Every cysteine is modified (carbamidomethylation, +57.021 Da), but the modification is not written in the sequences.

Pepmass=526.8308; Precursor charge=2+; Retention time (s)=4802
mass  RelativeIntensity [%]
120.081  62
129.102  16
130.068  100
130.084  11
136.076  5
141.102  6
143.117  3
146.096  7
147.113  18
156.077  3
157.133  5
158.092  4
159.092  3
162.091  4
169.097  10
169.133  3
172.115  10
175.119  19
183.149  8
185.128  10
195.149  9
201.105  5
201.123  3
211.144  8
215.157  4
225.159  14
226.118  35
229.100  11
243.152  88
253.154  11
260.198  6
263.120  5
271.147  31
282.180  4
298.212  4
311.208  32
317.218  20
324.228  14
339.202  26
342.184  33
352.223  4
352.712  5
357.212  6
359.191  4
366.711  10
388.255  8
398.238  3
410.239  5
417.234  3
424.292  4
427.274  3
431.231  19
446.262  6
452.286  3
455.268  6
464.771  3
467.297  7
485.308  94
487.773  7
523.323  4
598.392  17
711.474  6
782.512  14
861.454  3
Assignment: [Delta:H(2)C(2)]-LMAIIPAGLK - probable
Modified residues: an acetaldehyde adduct on the N-terminus
Calculated monoisotopic mass: 1051.6464 Da
Intensity explained: 50%
Bond coverage: 8 of 9
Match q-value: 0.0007
From protein: Uncharacterized protein (TDE_2734, Q73J42)
Species: Treponema denticola
Order taken from the database: L1-M2
Explained peaks: y5 (485.308); a2 (243.152); int(PAG) (226.118); b3 (342.184); b2 (271.147); int(IPAG) (339.202); y3 (317.218); y1 (147.113); y6 (598.392); y1-18 (129.102); y8 (782.512); int(IIP) (324.228); y1-17 (130.084); y4 (388.255); b4 (455.268); y7 (711.474); y2 (260.198); int(AII) (298.212); int(IPA) (282.180); a4 (427.274)

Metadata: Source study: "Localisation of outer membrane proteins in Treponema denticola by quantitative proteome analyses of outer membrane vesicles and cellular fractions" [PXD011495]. Sample organism: Treponema denticola ATCC 35405. Sample conditions: strain: ATCC 35405. The proteins were cleaved with trypsin. Data were collected on Q Exactive.